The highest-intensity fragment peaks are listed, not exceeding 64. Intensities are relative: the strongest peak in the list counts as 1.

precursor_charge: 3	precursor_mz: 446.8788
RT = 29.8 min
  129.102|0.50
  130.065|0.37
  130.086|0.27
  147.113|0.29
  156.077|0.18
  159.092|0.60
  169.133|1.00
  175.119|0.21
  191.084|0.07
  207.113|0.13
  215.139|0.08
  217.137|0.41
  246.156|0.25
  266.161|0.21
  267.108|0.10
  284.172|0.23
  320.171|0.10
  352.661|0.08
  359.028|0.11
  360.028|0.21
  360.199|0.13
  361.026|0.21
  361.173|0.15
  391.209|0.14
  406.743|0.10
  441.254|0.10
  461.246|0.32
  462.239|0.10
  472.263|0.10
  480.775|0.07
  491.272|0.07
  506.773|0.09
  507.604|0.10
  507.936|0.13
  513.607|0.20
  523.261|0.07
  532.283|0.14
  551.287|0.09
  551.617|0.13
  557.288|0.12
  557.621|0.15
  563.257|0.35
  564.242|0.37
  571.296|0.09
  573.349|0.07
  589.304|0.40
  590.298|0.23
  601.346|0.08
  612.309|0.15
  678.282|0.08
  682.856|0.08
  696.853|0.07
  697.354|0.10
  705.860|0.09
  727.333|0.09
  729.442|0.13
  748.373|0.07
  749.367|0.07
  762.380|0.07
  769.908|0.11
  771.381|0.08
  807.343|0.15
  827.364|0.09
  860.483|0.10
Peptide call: RYQ(deam)DWGATNAR, probability 95%
PTMs: deamidation on Q3 | Elemental formula: C57H83N19O19 | Mass error: +2.5 ppm | Matched intensity: 25% | Bond coverage: 8 of 10 | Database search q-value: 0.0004 | Organism: Homo sapiens | Neutral mass: 1337.615 Da | Order not fixed by the main ion series: R1-Y2, Q3-D4
Peak labels: 175.12 y1, 246.16 y2, 360.20 y3, 461.25 y4, 532.28 y5, 589.30 y6, 320.17 b2, 564.24 b4, 807.34 b6, 571.30 y6-H2O, 159.09 Imm-W

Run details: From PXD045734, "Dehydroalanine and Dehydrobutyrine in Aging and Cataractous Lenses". This one is from Homo sapiens. Experimental condition: material: lens fiber cells; extract: urea-insoluble fraction; lens region: cortex. Enzymatic digestion was performed using trypsin. Which instrument and fragmentation? Q Exactive and HCD.